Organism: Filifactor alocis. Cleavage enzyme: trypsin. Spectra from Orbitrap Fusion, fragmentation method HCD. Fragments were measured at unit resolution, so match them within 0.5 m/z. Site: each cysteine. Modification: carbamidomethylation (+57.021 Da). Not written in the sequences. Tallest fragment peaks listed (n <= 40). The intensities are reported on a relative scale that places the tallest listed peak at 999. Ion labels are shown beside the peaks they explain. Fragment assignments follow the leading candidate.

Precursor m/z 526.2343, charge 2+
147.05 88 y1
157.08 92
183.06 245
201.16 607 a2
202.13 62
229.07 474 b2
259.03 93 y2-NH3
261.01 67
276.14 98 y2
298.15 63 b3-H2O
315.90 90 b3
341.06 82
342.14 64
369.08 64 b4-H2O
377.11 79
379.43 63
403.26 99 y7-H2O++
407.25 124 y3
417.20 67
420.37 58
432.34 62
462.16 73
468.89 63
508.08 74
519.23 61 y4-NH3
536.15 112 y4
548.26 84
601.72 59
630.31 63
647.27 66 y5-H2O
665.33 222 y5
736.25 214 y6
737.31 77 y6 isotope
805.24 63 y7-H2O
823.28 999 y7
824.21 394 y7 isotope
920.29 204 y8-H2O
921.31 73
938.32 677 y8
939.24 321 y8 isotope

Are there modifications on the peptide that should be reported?
Nope.

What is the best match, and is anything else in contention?
LDSAEEMEK (prob. 99%)

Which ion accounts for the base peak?
The annotation at m/z 823.28 is y7, which stands for the last 7 residues (SAEEMEK), charge 1+.

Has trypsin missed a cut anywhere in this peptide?
Missed sites: 0.